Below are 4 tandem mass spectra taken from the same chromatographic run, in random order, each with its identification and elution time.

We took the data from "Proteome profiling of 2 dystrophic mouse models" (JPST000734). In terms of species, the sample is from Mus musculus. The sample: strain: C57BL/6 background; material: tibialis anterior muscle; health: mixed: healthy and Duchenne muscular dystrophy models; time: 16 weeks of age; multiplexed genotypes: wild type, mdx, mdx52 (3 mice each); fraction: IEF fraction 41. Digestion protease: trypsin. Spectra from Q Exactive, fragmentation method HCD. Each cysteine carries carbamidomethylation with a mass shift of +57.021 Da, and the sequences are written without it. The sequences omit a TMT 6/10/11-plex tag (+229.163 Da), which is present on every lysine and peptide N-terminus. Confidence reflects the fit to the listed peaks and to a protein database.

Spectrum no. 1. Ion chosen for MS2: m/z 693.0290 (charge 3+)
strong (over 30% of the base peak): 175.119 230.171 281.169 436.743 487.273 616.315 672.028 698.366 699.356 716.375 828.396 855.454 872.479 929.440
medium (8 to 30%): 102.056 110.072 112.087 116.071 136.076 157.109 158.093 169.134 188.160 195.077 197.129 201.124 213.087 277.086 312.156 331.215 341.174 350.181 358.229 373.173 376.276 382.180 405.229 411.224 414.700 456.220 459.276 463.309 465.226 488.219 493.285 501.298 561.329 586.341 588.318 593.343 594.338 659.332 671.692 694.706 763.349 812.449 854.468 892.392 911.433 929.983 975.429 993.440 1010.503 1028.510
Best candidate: GAEEM[Oxidation]ETVIPVDVMRR
Certainty: firm, 99%
Alternative assignments: n/a
Ions assigned:
y1: 175.119
cleaved tag: 230.171
b4: 616.315
y4²⁺: 281.169
y7²⁺: 436.743
b3: 487.273
internal PVDVMR: 698.366
b7-CH4SO: 929.440
b5-CH4SO: 699.356
parent-CH4SO³⁺ iso1: 672.028
y7: 872.479
y7-NH3: 855.454
b6-CH4SO: 828.396
b2: 358.229
internal PV-CO: 169.134
parent-CH4SO³⁺: 671.692
internal PVD: 312.156
R-NH3 immonium: 112.087
E immonium: 102.056
y4: 561.329
y7-H2O: 854.468
y1-NH3: 158.093
a4: 588.318
internal EM[Oxidation]: 277.086
b8-CH4SO: 1028.510
a3: 459.276
b7-H2O: 975.429
y8²⁺: 493.285
b5: 763.349
b7: 993.440
internal PVDV: 411.224
internal TV: 201.124
y5-NH3: 659.332
y1-H2O: 157.109
internal PV: 197.129
b6: 892.392
y10²⁺: 593.343
RT (min): 43.5

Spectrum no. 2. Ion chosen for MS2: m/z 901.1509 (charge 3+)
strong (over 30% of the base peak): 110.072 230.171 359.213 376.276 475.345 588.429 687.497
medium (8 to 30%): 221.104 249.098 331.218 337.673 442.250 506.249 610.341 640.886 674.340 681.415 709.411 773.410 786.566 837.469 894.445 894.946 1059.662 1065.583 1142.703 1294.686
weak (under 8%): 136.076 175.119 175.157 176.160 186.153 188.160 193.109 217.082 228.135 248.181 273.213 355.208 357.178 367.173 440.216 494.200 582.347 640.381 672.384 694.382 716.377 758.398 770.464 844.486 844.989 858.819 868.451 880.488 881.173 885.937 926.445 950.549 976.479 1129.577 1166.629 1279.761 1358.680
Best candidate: EM[Oxidation]PAVQLDTQHM[Oxidation]GTDVVIVK
Certainty: firm, 99%
Alternative assignments: n/a
Ions assigned:
y1: 376.276
cleaved tag: 230.171
H immonium: 110.072
y2: 475.345
y3: 588.429
y4: 687.497
b1: 359.213
b4-CH4SO: 610.341
b5-CH4SO: 709.411
y8: 1059.662
b6-CH4SO: 837.469
b2-CH4SO: 442.250
b2: 506.249
b8-CH4SO: 1065.583
y5: 786.566
b5: 773.410
a1: 331.218
y9-CH4SO: 1142.703
b4: 674.340
b10-CH4SO: 1294.686
y10-CH4SO²⁺ iso1: 640.886
y10-CH4SO²⁺: 640.381
b10: 1358.680
b8: 1129.577
b7-CH4SO: 950.549
internal DT: 217.082
internal VQ: 228.135
y10²⁺: 672.384
y10-CH4SO: 1279.761
internal TQH: 367.173
b9-CH4SO: 1166.629
internal QLD: 357.178
RT (min): 44.8

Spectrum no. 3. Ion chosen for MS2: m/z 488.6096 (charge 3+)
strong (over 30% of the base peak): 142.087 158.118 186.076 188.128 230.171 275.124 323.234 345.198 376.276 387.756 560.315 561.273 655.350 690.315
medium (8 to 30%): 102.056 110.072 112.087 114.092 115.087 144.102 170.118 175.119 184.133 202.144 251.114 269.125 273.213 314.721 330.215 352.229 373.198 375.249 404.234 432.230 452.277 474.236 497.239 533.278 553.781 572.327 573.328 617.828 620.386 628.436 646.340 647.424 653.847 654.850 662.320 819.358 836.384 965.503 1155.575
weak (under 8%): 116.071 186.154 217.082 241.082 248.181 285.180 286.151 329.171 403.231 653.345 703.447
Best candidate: DSEEERIK
Certainty: firm, 98%
Alternative assignments: n/a
Ions assigned:
y1: 376.276
cleaved tag: 230.171
y4²⁺: 387.756
b3: 561.273
b4: 690.315
y7²⁺: 560.315
y3²⁺: 323.234
b1: 345.198
E immonium: 102.056
a4: 662.320
a3: 533.278
b2: 432.230
y5²⁺: 452.277
a2: 404.234
y3-NH3²⁺: 314.721
b5: 819.358
y3-NH3: 628.436
R-NH3 immonium: 112.087
RT (min): 20.6

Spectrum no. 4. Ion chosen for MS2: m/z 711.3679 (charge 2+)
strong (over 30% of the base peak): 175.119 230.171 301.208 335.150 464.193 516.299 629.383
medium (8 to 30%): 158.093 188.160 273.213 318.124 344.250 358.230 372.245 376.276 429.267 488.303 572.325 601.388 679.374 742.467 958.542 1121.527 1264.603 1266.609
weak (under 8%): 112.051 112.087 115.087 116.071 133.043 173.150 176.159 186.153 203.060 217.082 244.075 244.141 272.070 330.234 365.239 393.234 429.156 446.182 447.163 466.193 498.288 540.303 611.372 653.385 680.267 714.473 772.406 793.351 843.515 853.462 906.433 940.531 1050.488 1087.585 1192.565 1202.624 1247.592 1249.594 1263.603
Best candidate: AAGSLLTDECR
Certainty: firm, 99%
Alternative assignments: n/a
Ions assigned:
cleaved tag: 230.171
y2: 335.150
y3: 464.193
b5: 629.383
b4: 516.299
b1: 301.208
y1: 175.119
b8: 958.542
a1: 273.213
b6: 742.467
y2-NH3: 318.124
b2: 372.245
y1-NH3: 158.093
a5: 601.388
b3: 429.267
y10: 1121.527
a4: 488.303
a2: 344.250
R-NH3 immonium: 112.087
y3-H2O: 446.182
b5-H2O: 611.372
C(cam) immonium: 133.043
b9: 1087.585
b4-H2O: 498.288
b7: 843.515
internal TD: 217.082
y3-NH3: 447.163
y9: 1050.488
y6: 793.351
a6: 714.473
b8-H2O: 940.531
y5: 680.267
y7: 906.433
RT (min): 35.6